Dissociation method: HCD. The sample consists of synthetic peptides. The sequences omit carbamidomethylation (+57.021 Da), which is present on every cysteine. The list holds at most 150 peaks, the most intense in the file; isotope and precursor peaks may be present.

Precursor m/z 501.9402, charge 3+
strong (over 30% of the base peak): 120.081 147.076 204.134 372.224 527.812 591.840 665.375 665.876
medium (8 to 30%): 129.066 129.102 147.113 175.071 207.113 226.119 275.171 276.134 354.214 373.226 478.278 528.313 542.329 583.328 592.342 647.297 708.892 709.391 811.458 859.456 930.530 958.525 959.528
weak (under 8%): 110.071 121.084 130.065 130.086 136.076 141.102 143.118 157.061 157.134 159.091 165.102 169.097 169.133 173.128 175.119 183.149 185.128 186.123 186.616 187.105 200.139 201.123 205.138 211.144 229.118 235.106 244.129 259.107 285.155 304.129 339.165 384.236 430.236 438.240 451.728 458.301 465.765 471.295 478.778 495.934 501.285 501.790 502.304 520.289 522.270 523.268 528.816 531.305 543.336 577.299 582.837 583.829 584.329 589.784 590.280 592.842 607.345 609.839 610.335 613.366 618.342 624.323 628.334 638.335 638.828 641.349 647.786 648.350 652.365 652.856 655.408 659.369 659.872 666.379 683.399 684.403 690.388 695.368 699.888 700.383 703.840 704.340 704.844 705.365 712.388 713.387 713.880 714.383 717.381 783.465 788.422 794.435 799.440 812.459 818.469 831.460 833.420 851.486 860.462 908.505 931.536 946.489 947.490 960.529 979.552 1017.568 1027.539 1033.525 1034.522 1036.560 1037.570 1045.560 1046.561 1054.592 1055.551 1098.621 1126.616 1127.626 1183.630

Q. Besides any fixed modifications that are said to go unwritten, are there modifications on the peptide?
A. No, there is none to report.

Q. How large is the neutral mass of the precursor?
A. That works out to 1502.799 Da: (m/z − 1.00728) × 3.

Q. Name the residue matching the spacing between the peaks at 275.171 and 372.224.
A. Difference 97.053, in line with proline (P) (residue mass 97.053).

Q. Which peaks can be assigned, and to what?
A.
120.081 → immonium F
121.084 → immonium F+i
129.066 → internal AG
129.102 → y1-18
130.086 → y1-17
141.102 → internal PA-28
147.076 → a2
147.113 → y1
157.061 → b2-18
159.091 → immonium W
169.097 → internal PA
175.071 → b2
186.123 → y2-18
186.616 → y4^2
187.105 → y2-17
204.134 → y2
205.138 → y2+i
207.113 → internal SF-28
226.119 → internal PAG
235.106 → internal SF
275.171 → y3
276.134 → internal FQ
304.129 → b3-18
354.214 → y4-18
372.224 → y4
373.226 → y4+i
384.236 → internal QVR
471.295 → y5
478.278 → y9^2
478.778 → y9^2+i
495.934 → prec-18^3
527.812 → y10^2
528.313 → y10^2+i
528.816 → y10^2+2i
531.305 → internal FQVR
542.329 → y6
543.336 → y6+i
583.328 → y11-17^2
583.829 → y11-17^2+i
584.329 → y11-17^2+2i
591.840 → y11^2
592.342 → y11^2+i
592.842 → y11^2+2i
613.366 → y7
665.375 → y12^2
665.876 → y12^2+i
666.379 → y12^2+2i
699.888 → y13-18^2
700.383 → y13-18^2+i
705.365 → b6
708.892 → y13^2
709.391 → y13^2+i
799.440 → y8
1033.525 → b9
1034.522 → b9+i

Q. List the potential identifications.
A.
1. SSFQVRWAAVPAGK (prob. 0.99)

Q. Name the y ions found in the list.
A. y1, y2, y3, y4, y5, y6, y7, y8, y9, y10, y11, y12 and y13.

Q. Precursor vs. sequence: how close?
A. Since the calculated m/z is 501.9404, the error works out to -0.4 ppm.

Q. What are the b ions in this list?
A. b2, b6 and b9.

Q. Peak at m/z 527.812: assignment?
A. m/z 527.812 is assigned as y10^2, that is, the last 10 residues (VRWAAVPAGK), charge 2+.